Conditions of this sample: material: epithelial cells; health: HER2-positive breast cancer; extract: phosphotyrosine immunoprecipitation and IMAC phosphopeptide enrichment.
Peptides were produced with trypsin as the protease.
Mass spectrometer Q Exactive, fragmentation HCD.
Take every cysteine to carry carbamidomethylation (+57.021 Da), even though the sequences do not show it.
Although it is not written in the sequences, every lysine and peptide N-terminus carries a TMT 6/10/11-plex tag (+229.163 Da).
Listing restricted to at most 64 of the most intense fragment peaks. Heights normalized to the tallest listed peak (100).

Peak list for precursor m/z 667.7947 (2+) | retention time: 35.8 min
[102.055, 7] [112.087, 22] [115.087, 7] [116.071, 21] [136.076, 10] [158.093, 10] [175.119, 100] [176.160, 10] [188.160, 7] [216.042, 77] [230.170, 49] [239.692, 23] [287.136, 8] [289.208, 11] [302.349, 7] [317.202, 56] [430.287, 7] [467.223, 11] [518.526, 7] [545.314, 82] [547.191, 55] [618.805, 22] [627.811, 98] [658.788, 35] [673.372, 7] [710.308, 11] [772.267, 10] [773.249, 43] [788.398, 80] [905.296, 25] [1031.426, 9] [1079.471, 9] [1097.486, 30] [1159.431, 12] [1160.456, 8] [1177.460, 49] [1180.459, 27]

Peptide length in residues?
It contains 8 residues.

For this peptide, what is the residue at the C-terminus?
R (arginine).

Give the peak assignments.
ion	m/z
immonium E	102.055
immonium R-NH3	112.087
immonium Y	136.076
y1-NH3	158.093
y1	175.119
immonium Y(ph)	216.042
tag ion	230.170
y2-NH3	287.136
a1	289.208
b1	317.202
b2	430.287
b3	545.314
y3	547.191
p-H3PO4 2+	618.805
p-H2O 2+	658.788
b4	673.372
y5-H2O	772.267
y5-NH3	773.249
b5	788.398
y6	905.296
b6	1031.426
b7	1160.456

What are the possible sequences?
SIDQDY(+79.97)ER (secure)

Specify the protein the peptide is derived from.
Tight junction protein 2 (TJP2, Q9UDY2), residues 244 to 251.

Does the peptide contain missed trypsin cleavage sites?
None were missed.